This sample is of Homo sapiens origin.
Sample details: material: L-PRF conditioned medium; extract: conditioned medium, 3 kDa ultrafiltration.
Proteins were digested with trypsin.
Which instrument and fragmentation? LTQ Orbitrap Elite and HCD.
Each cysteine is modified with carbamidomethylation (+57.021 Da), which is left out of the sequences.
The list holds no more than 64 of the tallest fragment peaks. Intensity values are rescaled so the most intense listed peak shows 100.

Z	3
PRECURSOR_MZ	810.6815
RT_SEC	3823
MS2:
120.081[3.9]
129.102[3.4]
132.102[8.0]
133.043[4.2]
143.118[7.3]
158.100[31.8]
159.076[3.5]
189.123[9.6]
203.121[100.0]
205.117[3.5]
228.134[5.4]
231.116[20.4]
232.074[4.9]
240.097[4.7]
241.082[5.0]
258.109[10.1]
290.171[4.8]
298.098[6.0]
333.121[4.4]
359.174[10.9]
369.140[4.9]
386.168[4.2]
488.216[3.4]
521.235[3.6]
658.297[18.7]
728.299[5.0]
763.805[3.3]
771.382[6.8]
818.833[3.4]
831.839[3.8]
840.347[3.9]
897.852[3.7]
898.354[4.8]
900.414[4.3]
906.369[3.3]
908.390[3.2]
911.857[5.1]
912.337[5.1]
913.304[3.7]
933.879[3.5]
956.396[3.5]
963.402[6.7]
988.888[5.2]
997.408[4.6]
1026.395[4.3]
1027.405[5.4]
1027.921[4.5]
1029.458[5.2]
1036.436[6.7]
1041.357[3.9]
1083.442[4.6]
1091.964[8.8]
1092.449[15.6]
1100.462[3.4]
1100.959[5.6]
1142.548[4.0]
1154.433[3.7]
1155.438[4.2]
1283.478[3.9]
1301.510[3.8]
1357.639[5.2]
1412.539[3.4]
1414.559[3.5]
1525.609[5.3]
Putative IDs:
1. MVQEQCCHSQLEELHCATGI, almost certain
Modifications: only the fixed ones
Chemical formula: C97H156N30O35S4
Calculated monoisotopic mass: 2429.0232 Da
Matched intensity: 59%
Backbone bonds with an ion: 13 of 19
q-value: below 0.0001
Taxon: Homo sapiens
Neutral mass: 2429.023 Da
Order not shown by the fragments: M1-V2, Q5-H8, S9-Q10, C16-A17
Marked peaks: 132.102 is y1 | 133.043 is Imm-C(cam) | 159.076 is int(TG) | 189.123 is y2 | 203.121 is a2 | 228.134 is int(VQ) | 231.116 is b2 | 232.074 is int(CA) | 240.097 is int(QE-H2O) | 258.109 is int(QE) | 290.171 is y3 | 298.098 is int(CH) | 333.121 is int(CAT) | 359.174 is b3 | 386.168 is int(QEQ) | 488.216 is b4 | 521.235 is y5 | 658.297 is y6 | 771.382 is y7 | 900.414 is y8 | 963.402 is y16-NH3++ | 1027.921 is y17-NH3++ | 1029.458 is y9 | 1036.436 is y17++ | 1100.462 is y18++ | 1100.959 is y18++ 13C | 1142.548 is y10 | 1357.639 is y12